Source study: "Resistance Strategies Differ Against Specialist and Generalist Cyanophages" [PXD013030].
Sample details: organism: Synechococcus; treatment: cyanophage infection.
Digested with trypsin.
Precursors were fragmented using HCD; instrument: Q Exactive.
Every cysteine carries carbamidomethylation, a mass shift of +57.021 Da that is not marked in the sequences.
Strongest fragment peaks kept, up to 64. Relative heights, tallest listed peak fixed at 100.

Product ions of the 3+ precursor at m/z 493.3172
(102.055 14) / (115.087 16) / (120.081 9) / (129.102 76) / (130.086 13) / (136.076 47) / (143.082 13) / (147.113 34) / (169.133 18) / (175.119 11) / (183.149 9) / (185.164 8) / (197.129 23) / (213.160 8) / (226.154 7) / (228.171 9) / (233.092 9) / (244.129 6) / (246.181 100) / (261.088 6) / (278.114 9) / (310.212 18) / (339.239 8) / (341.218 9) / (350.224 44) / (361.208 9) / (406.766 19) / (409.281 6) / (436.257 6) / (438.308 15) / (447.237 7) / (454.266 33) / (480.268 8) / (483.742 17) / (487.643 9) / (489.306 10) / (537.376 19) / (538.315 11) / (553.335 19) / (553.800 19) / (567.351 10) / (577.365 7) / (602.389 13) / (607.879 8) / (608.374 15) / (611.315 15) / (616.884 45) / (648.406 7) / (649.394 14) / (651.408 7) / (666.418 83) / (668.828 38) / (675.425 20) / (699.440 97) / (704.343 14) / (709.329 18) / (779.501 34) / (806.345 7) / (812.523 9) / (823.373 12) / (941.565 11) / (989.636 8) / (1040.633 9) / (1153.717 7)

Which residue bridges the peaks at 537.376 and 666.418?
The distance between the peaks is 129.042, which fits the residue mass of glutamate (E), 129.043.

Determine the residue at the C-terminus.
K, that is, lysine.

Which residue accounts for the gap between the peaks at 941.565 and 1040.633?
The observed gap, 99.068, agrees with the residue mass of valine (V), 99.068.

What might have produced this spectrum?
KPVLVEIPLKDVK - confident

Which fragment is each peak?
{"246.181": "y2", "699.440": "y6", "666.418": "b6", "129.102": "y1-H2O", "616.884": "b11++", "350.224": "y6++", "779.501": "b7", "147.113": "y1", "454.266": "internal PLKD", "197.129": "internal PV", "675.425": "y12++", "553.335": "internal PLKDV", "406.766": "y7++", "537.376": "b5", "310.212": "internal PVL", "169.133": "internal PV-CO", "438.308": "b4", "608.374": "b11-NH3++", "649.394": "b6-NH3", "102.055": "immonium E", "130.086": "y1-NH3", "602.389": "y5", "941.565": "y8", "489.306": "y4", "228.171": "y2-H2O", "1040.633": "y9", "361.208": "y3", "487.643": "precursor-NH3+++", "812.523": "y7", "341.218": "y6-H2O++", "185.164": "internal VL-CO", "607.879": "b11-H2O++", "339.239": "internal PLK", "213.160": "internal VL", "989.636": "b9", "226.154": "b2", "577.365": "y10++", "648.406": "b6-H2O", "1153.717": "y10", "651.408": "internal PVLVEI", "244.129": "internal KD", "409.281": "internal PVLV"}

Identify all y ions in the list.
y1, y2, y3, y4, y5, y6, y7, y8, y9, y10 and y12.